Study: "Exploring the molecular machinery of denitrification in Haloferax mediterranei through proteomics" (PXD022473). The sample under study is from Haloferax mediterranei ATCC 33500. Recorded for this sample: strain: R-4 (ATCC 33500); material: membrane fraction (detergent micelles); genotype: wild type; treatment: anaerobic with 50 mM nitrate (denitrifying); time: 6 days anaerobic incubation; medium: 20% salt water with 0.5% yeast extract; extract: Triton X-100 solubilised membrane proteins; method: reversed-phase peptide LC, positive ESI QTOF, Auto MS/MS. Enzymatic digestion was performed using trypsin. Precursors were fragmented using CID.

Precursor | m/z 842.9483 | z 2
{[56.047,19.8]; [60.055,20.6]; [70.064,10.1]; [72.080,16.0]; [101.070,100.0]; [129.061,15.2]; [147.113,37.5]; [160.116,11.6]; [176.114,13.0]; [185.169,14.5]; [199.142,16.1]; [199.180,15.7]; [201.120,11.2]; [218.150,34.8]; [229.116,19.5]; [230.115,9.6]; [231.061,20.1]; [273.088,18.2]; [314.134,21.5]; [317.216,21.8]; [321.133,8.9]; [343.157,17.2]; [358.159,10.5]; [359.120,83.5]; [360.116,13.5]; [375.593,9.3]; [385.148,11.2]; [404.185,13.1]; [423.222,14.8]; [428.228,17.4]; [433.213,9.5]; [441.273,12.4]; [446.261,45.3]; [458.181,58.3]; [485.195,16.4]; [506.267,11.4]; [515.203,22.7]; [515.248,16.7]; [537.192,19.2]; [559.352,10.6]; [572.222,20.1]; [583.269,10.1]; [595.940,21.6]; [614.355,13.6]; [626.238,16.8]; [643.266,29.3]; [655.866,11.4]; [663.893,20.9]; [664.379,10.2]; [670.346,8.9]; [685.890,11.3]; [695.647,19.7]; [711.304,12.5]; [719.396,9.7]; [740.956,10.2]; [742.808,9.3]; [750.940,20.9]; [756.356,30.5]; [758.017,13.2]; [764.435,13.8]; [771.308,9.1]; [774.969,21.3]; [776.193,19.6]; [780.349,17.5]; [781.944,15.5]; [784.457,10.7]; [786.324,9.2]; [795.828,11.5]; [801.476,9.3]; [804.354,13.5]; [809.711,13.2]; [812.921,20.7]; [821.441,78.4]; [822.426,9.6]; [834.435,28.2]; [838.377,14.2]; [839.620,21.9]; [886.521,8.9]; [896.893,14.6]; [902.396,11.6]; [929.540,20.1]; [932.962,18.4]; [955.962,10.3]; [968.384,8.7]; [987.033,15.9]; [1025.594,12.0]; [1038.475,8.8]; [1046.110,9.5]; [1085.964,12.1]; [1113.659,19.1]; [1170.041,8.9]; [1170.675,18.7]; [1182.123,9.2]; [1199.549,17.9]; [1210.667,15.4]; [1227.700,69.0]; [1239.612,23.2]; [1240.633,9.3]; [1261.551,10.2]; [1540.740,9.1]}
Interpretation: DDQVGGAIQK(+43.01)AIEVAK
Estimated confidence: 85%
Other candidates: none of these [15%]
Modifications: carbamylation on K10
Chemical formula: C71H121N21O26
Theoretical neutral mass: 1683.8792 Da
Share of listed intensity explained: 45%
Bond coverage: 13 of 15
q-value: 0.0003
Measured neutral mass: 1683.882 Da
Residues the ladder does not order: K10-A11
Labelled peaks: imm(V) = 72.080; imm(Q) = 101.070; y1+ = 147.113; y2-NH3+ = 201.120; y2+ = 218.150; b2+ = 231.061; y3+ = 317.216; b3+ = 359.120; y4+ = 446.261; b4+ = 458.181; b5+ = 515.203; y5+ = 559.352; b6+ = 572.222; y12++ = 614.355; b7-NH3+ = 626.238; b7+ = 643.266; y13++ = 663.893; y14-NH3++ = 719.396; b8+ = 756.356; y7-NH3+ = 784.457; y7+ = 801.476; precursor-NH3++ = 834.435; y8+ = 929.540; y9-NH3+ = 1025.594; b10-NH3+ = 1038.475; y10+ = 1113.659; y11+ = 1170.675; y12-NH3+ = 1210.667; y12+ = 1227.700; b12+ = 1239.612